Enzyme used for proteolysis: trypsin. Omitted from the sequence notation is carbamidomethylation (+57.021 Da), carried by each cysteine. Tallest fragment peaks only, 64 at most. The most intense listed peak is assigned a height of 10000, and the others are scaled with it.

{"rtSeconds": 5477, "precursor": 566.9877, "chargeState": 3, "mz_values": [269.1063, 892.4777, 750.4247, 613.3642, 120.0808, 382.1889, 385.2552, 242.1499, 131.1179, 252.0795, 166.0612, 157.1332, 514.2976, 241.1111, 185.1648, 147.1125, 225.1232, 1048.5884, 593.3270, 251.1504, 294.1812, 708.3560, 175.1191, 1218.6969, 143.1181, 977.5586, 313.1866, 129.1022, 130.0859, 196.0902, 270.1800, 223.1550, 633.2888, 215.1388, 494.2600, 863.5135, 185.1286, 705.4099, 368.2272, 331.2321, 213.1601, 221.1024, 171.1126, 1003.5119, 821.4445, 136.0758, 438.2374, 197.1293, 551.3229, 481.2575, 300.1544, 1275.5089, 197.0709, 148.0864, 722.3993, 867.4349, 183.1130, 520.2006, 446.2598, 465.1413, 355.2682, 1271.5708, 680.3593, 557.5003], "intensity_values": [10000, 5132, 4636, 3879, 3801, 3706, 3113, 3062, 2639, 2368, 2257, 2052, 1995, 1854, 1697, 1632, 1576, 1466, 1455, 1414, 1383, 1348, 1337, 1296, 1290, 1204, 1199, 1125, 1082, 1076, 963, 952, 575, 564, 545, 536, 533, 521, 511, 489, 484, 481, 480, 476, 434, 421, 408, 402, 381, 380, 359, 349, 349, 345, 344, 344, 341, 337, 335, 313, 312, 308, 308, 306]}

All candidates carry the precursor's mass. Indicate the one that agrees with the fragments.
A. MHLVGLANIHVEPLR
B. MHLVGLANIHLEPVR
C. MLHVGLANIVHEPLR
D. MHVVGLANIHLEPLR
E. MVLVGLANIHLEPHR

A (MHLVGLANIHVEPLR). b and y ions matched in the spectrum: 14 for A, 11 for B, 12 for C, 5 for D and 3 for E.

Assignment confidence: almost certain
Peak annotations:
mz,ion
143.1181,int. GL-CO
157.1332,int. LA-CO
171.1126,int. GL
175.1191,y1
185.1286,int. LA
185.1648,int. LV-CO
213.1601,int. LV
223.1550,int. HL-CO
241.1111,a2
242.1499,int. GLA
251.1504,int. HL
269.1063,b2
270.1800,int. LVG
368.2272,y3-NH3
382.1889,b3
385.2552,y3
481.2575,b4
514.2976,y4
593.3270,b11 2+
613.3642,y5
722.3993,b7
750.4247,y6
863.5135,y7
977.5586,y8
1048.5884,y9
1218.6969,y11